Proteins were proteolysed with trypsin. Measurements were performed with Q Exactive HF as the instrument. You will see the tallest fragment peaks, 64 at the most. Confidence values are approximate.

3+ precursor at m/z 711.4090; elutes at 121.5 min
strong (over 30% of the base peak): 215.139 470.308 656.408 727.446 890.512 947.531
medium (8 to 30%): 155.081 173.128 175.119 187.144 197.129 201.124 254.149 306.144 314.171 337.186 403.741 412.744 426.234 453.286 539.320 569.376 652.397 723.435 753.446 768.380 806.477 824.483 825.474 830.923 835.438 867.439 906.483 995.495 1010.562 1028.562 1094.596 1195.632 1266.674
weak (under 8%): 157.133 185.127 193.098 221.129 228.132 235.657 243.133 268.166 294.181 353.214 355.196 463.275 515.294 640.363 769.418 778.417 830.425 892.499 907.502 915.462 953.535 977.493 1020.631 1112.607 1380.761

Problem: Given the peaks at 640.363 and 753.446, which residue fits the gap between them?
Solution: The observed gap, 113.083, agrees with the residue mass of leucine or isoleucine (L/I), 113.084.

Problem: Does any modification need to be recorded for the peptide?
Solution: Modifications to report: none.

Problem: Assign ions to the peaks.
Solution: 175.119 y1 +R, 470.308 y4 +PVV, 235.657 y4++, 569.376 y5 +V, 656.408 y6 +S, 727.446 y7 +A, 890.512 y8 +Y, 947.531 y9 +G, 1094.596 y10 +F, 1195.632 y11 +T, 1266.674 y12 +A, 215.139 b2 +IT, 640.363 b7, 753.446 b8 +L, 453.286 y4-NH3, 197.129 b2-H2O, 294.181 b3-H2O, 187.144 a2, 155.081 internal PG, 157.133 internal AL-CO, 173.128 internal VT-CO, 185.127 internal AL, 201.124 internal VT, 254.149 internal PGV, 306.144 internal TFG, 355.196 internal TPGV, 426.234 internal PGVTA, 539.320 internal PGVTAL

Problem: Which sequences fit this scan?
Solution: ITPGVTALLATFGYASVPVVR (confidence 0.99)

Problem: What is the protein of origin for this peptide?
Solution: Molybdopterin molybdenumtransferase (BATR1942_04905, A0ABM5LW08), residues 164 to 184.

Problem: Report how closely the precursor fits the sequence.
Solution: theoretical_mz=711.4087; error=+0.5 ppm.

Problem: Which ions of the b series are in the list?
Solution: b2, b7 and b8.

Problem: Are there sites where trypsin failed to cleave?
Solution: Missed cleavages: none.